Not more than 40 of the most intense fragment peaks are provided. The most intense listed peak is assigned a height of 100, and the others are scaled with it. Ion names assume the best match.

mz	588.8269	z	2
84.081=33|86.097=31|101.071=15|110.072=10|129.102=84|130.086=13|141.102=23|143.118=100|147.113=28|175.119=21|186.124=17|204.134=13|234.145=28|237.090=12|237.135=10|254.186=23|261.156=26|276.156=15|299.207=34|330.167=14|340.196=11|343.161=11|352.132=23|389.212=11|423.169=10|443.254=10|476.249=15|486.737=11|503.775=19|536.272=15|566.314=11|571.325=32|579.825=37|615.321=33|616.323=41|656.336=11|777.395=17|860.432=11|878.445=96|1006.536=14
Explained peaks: {"84.081": "immonium K-NH3", "86.097": "immonium L/I", "129.102": "y1-H2O", "130.086": "y1-NH3", "143.118": "a1", "147.113": "y1", "234.145": "y2", "299.207": "b2", "330.167": "int ELS", "503.775": "y9 2+", "579.825": "precursor-H2O 2+", "777.395": "y7", "860.432": "y8-H2O", "878.445": "y8", "1006.536": "y9"}
Peptide matches: {"(cam)-LKTATEELSK": "80%"}
Neutral mass: 1175.639 Da

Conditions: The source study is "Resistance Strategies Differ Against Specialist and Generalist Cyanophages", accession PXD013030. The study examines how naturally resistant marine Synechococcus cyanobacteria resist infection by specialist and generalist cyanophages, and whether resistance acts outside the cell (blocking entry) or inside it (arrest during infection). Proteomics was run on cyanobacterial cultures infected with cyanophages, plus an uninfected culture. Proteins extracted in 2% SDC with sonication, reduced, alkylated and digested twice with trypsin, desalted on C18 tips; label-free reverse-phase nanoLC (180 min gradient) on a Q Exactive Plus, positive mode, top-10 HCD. Sample details: organism: Synechococcus; treatment: uninfected. Peptides were generated by digestion with trypsin. The fragments were produced by HCD.